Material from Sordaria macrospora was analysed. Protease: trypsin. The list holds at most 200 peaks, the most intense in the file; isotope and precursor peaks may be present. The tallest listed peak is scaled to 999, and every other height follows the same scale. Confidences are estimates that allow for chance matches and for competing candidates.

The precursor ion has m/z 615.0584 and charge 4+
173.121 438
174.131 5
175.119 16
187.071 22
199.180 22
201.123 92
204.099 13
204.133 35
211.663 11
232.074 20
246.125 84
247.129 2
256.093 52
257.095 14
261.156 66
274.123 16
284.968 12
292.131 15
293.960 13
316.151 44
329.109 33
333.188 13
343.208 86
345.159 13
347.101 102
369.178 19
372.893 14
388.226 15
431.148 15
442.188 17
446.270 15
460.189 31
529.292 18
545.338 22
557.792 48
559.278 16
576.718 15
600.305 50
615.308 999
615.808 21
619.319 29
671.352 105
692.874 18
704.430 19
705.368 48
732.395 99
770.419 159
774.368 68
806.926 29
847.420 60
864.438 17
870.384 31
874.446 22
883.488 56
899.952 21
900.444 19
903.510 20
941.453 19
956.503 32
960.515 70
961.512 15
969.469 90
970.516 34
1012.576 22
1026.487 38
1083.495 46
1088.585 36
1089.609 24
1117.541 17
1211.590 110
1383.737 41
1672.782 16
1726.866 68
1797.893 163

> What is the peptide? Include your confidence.
SIDAC[+57.0215]LADLDGTHKIDIFEPAR, 0.99

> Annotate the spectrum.
y1 = 175.119, y3 = 343.208, y5 = 619.319, y6 = 732.395, y7 = 847.420, y8 = 960.515, y12 = 1383.737, y15 = 1726.866, y16 = 1797.893, b2 = 201.123, b3 = 316.151, b4-H2O = 369.178, b9-H2O = 941.453, internal-AC[+57.0215]L = 345.159, internal-DAC[+57.0215] = 347.101, y8 13C = 961.512

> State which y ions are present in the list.
y1, y3, y5, y6, y7, y8, y12, y15 and y16.